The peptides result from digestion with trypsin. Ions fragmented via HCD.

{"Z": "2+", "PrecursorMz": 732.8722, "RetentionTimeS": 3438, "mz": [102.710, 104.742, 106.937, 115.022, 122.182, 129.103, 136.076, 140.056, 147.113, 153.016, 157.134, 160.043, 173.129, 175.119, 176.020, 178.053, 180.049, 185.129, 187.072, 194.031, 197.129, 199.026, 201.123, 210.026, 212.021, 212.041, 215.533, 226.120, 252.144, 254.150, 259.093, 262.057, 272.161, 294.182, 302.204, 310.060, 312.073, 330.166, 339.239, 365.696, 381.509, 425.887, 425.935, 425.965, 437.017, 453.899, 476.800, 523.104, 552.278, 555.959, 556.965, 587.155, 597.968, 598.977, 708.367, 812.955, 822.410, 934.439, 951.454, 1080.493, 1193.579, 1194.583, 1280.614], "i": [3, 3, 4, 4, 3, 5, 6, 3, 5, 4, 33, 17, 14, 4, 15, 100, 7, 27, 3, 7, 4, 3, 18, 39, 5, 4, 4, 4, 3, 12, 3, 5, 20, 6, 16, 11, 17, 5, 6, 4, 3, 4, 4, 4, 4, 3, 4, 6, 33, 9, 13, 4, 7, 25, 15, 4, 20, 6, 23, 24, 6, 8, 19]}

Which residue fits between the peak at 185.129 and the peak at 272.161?
The peaks are 87.032 apart, matching serine (S) with residue mass 87.032.

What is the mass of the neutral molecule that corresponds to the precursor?
Mass (neutral) 1463.730 Da, computed as (m/z − 1.00728) × 2.

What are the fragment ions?
129.103 → y1-H2O+
147.113 → y1+
157.134 → a2+
185.129 → b2+
254.150 → b3-H2O+
272.161 → b3+
294.182 → y2+
330.166 → internal SLE
552.278 → y5+
708.367 → y7+
822.410 → y8+
951.454 → y9+
1080.493 → y10+
1193.579 → y11+
1194.583 → y11+ M+1
1280.614 → y12+

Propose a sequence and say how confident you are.
ALSLEENGVGSNFK
Probability: 99%

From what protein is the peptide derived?
Dedicator of cytokinesis protein 8 (DOCK8, Q8NF50), residues 449 to 462.